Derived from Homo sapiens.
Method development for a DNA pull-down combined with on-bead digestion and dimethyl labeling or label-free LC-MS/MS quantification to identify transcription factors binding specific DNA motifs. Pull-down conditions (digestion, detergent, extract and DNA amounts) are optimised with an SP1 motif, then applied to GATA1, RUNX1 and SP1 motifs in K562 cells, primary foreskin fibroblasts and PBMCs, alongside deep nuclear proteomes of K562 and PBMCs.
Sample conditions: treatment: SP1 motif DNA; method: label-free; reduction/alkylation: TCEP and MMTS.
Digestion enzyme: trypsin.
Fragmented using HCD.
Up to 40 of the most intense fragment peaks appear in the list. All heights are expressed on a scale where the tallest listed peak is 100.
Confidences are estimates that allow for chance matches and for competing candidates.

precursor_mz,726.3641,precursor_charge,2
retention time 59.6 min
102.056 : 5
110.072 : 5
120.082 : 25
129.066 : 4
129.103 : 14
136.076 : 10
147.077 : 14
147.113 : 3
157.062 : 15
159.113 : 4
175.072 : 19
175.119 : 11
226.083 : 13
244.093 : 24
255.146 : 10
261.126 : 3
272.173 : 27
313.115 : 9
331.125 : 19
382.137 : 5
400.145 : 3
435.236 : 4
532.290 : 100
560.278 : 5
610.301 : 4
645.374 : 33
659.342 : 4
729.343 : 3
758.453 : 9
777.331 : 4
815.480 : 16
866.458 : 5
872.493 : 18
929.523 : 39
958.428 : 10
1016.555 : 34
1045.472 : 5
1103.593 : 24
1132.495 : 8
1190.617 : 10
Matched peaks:
| m/z | ion |
|---|---|
| 175.12 | y1 |
| 272.17 | y2 |
| 435.24 | y3 |
| 532.29 | y4 |
| 645.37 | y5 |
| 758.45 | y6 |
| 815.48 | y7 |
| 872.49 | y8 |
| 929.52 | y9 |
| 1016.56 | y10 |
| 1103.59 | y11 |
| 1190.62 | y12 |
| 175.07 | b2 |
| 255.15 | y2-NH3 |
| 157.06 | b2-H2O |
| 244.09 | b3-H2O |
| 331.13 | b4-H2O |
| 147.08 | a2 |
| 261.13 | int. PY |
| 136.08 | immonium Y |
Best candidate: SSSSSSGGGLLPYPR
How sure: very high
Precursor error: +5.8 ppm
Matched intensity: 76%
Cleavages seen: 13 of 14
Protein: Zinc finger C3H1 domain-containing protein (ZFC3H1, O60293)
Protein positions: 40-54
Species: Homo sapiens
Order not shown by the fragments: none